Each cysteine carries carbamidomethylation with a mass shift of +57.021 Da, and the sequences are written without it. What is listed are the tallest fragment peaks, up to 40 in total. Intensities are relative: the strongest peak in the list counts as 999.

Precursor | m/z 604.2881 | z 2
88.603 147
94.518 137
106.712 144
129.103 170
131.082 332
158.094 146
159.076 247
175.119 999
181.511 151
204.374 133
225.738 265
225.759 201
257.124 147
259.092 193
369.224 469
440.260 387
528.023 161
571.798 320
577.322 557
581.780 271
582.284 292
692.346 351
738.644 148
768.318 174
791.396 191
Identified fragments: [(131.082, "a2+"), (158.094, "y1-NH3+"), (159.076, "b2+"), (175.119, "y1+"), (259.092, "EE internal"), (369.224, "y3+"), (440.260, "y4+"), (577.322, "y5+"), (692.346, "y6+"), (768.318, "b7+")]
Peptide call: SAEEVDHAPPR
Certainty: firm, 99%
PTMs: none | Explained intensity: 57% | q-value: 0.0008

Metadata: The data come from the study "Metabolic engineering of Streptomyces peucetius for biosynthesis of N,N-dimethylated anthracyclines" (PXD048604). The sample under study is from Streptomyces peucetius subsp. caesius. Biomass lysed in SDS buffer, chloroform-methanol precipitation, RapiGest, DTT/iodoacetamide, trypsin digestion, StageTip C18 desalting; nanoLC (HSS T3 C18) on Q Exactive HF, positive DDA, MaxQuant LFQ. Proteins were subjected to digestion with trypsin. Which instrument and fragmentation? Q Exactive HF and HCD.